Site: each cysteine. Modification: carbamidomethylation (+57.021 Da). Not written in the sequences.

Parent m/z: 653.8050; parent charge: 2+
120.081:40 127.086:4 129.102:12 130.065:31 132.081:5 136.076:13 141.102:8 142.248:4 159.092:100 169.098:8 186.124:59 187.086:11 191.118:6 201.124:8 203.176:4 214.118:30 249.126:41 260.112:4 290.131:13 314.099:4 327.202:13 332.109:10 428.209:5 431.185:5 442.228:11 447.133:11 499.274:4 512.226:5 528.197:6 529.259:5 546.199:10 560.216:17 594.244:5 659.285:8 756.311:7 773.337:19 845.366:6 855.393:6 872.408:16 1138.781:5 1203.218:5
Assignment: NVLDSEDVWMV 99%
Chemical formula: C57H87N13O20S | Precursor mass error: +3.3 ppm | Matched intensity: 57% | Bond coverage: 7 of 10 | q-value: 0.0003 | From protein: Protein disulfide-isomerase A6 (PDIA6, Q15084) | Taxon: Homo sapiens | Neutral mass: 1305.595 Da | Specificity: one end was not made by the enzyme
Explained peaks:
imm W: 159.092
a2: 186.124
y2: 249.126
b2: 214.118
b7: 773.337
b8: 872.408
b3: 327.202
b4: 442.228
DSED internal: 447.133
DSE internal: 332.109
b7-NH3: 756.311
b5: 529.259
b5-NH3: 512.226
DSE-H2O internal: 314.099

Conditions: The biological material was derived from Homo sapiens. Recorded for this sample: material: L-PRF conditioned medium; extract: conditioned medium, 3 kDa ultrafiltration. Cleaved with trypsin. For these measurements the instrument was LTQ Orbitrap Elite and fragmentation was done by HCD.